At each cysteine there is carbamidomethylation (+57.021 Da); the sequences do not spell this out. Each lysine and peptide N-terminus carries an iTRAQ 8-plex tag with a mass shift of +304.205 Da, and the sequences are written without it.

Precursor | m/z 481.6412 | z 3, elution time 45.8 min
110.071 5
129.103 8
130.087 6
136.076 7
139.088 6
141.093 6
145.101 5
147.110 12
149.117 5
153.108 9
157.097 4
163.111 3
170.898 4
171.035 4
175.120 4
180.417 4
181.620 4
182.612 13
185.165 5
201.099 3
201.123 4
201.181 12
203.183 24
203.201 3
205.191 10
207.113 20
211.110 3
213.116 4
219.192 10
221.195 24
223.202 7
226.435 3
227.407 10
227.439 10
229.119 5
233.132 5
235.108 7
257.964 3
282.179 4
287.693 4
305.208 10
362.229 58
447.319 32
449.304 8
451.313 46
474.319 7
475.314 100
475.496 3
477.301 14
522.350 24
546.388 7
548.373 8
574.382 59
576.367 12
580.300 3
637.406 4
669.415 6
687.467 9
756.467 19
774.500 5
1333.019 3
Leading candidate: GIVISFAK
Match probability: 0.99
Elemental formula: C54[13C]14H115N15[15N]2O16
Precursor mass error: -6.9 ppm
Share of listed intensity explained: 51%
Cleavages seen: 7 of 7
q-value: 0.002
Protein's organism: Capra hircus
Annotation: 201.123 (int. IS); 235.108 (int. SF); 305.208 (cleaved tag); 362.229 (b1); 447.319 (a2); 451.313 (y1); 475.314 (b2); 522.350 (y2); 546.388 (a3); 574.382 (b3); 669.415 (y3); 687.467 (b4); 774.500 (b5)

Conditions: Species: Capra hircus. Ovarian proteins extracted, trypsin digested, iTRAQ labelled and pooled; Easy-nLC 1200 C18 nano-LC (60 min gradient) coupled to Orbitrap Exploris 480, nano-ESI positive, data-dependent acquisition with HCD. Protease used: trypsin.